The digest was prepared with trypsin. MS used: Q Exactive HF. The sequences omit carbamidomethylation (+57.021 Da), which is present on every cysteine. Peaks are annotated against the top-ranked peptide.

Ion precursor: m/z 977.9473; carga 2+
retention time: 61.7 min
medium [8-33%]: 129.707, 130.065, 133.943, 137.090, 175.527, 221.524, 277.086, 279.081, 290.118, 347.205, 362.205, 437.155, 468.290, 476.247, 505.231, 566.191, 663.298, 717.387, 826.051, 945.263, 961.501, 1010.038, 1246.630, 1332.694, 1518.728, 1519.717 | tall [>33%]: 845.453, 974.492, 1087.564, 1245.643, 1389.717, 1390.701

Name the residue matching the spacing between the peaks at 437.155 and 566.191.
The residue matching the gap of 129.036 is glutamate (E), residue mass 129.043.

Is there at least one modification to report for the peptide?
Yes. Modification entry: oxidation on M4.

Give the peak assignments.
ion	m/z
y3	347.205
y4	476.247
y6	717.387
y7	845.453
y8	974.492
y9	1087.564
y11	1245.643
y12	1332.694
y13	1389.717
y14	1518.728
b3	290.118
b4	437.155
b5	566.191
M(+15.99)E internal	277.086

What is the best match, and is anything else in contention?
SAMM(+15.99)EGSGTLEQQLEATR (95%)

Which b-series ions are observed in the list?
b3, b4 and b5.

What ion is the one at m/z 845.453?
Identity of m/z 845.453: y7 - the last 7 residues (QQLEATR), charge 1+.

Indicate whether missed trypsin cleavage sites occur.
It has none.